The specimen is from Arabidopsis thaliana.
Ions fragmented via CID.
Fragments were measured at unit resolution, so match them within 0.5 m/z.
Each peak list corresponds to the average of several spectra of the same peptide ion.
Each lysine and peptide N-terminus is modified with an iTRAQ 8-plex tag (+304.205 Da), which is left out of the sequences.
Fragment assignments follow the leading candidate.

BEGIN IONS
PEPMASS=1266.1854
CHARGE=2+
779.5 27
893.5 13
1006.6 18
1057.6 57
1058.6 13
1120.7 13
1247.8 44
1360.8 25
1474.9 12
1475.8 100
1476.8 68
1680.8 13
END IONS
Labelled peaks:
b4	779.5
b8	1247.8
b9	1360.8
b10	1475.8
b10 isotope	1476.8
Peptide matches:
1) TMLELLNQLDGFEASNK	probable, 90%
Modified residues: only the fixed ones
Explained intensity: 66%
Bond coverage: 4 of 16